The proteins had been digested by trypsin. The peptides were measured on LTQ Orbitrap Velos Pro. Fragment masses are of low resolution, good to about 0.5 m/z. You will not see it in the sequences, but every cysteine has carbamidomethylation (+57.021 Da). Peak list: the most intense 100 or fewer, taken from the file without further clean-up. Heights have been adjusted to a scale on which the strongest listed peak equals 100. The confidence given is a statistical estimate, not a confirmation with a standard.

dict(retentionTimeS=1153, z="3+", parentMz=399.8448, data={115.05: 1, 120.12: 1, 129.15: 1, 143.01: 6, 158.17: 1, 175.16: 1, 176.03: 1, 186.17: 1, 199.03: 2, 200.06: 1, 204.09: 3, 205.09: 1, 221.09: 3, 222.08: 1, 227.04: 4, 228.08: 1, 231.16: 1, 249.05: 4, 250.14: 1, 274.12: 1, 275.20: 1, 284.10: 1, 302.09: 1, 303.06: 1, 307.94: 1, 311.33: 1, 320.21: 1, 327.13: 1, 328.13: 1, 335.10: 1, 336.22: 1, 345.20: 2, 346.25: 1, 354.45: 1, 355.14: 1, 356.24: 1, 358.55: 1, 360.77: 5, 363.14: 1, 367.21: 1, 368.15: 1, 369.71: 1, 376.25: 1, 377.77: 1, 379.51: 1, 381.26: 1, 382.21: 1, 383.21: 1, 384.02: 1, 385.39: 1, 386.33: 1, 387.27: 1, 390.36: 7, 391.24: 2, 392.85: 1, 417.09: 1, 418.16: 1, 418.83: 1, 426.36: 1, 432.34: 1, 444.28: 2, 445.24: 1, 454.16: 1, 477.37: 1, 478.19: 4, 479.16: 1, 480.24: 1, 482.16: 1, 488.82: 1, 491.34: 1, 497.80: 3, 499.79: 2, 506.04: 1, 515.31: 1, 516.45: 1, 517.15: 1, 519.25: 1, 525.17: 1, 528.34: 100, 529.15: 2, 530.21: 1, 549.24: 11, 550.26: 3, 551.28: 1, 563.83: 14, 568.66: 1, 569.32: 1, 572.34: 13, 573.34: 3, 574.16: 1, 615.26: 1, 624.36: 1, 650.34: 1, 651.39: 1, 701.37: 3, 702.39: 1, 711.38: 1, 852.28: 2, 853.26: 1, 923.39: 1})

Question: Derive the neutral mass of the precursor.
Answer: 1196.513 Da [(m/z − 1.00728) × 3].

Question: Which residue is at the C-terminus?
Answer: Lysine, symbol K.

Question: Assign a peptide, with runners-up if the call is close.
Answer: AAGYDTHYDGK, probability 0.99

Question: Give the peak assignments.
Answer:
b2	143.01
y2	204.09
y6^2	360.77
b5	478.19
b5 M+1	479.16
b9^2	497.80
y8^2	499.79
y9^2	528.34
y10^2	563.83

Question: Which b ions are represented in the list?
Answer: b2, b5 and b9.

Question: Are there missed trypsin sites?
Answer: Missed cleavages: none.

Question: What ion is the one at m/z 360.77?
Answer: The peak at m/z 360.77 is assigned to y6^2, which represents the last 6 residues (THYDGK), charge 2+.

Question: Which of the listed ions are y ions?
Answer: y2, y6, y8, y9 and y10.